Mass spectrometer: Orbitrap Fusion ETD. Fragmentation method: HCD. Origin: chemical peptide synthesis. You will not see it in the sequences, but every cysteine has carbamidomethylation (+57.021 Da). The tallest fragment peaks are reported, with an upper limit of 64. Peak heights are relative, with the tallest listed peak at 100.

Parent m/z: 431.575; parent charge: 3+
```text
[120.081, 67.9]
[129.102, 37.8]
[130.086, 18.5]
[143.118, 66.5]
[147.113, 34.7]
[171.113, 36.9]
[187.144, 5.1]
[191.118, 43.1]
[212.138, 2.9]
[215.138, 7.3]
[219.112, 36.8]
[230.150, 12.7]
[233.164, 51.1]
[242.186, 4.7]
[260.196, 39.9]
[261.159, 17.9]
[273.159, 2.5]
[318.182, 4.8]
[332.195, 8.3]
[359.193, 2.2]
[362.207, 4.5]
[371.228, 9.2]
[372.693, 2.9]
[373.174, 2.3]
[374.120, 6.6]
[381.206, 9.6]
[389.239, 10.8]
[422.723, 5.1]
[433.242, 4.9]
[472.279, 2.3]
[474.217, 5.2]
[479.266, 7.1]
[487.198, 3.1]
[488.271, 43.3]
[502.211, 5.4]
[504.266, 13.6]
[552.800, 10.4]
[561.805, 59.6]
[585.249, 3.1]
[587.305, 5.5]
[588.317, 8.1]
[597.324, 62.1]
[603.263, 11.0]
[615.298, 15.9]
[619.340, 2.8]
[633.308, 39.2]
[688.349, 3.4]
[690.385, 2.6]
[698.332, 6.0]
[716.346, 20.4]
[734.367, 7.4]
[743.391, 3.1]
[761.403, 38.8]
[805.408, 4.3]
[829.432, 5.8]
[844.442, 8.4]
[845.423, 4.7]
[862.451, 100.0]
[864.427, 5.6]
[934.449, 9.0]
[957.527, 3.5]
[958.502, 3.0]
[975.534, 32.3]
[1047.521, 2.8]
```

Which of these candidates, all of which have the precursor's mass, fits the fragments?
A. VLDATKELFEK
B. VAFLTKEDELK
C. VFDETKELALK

Choice B (VAFLTKEDELK).

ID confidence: very high
Marked peaks: y(7) = 862.451 | immonium F = 120.081 | a(2) = 143.118 | y(10) 2+ = 597.324 | y(9) 2+ = 561.805 | int(FL-CO) = 233.164 | y(8) 2+ = 488.271 | int(AF-CO) = 191.118 | y(2) = 260.196 | y(5) = 633.308 | y(6) = 761.403 | y(1)-H2O = 129.102 | b(2) = 171.113 | int(AF) = 219.112 | y(1) = 147.113 | y(8) = 975.534 | y(1)-NH3 = 130.086 | int(FL) = 261.159 | y(5)-H2O = 615.298 | y(4) = 504.266 | int(TK) = 230.150 | y(3) = 389.239 | y(9)-H2O 2+ = 552.800 | y(6) 2+ = 381.206 | y(3)-H2O = 371.228 | y(7)-H2O = 844.442 | int(AFL) = 332.195 | y(10)-H2O 2+ = 588.317 | int(LT) = 215.138 | y(8)-H2O 2+ = 479.266 | int(EDE) = 374.120 | int(KEDE) = 502.211 | int(TKED) = 474.217 | int(LT-CO) = 187.144 | y(7)-H2O 2+ = 422.723 | int(AFLT) = 433.242 | b(3) = 318.182 | y(2)-H2O = 242.186 | y(7)-NH3 = 845.423 | int(FLT) = 362.207 | y(8)-H2O = 957.527 | int(EDEL) = 487.198 | y(6)-H2O = 743.391 | y(8)-NH3 = 958.502 | y(6)-NH3 2+ = 372.693 | int(TK-H2O) = 212.138 | int(LTKE) = 472.279 | int(KED) = 373.174 | int(TKE) = 359.193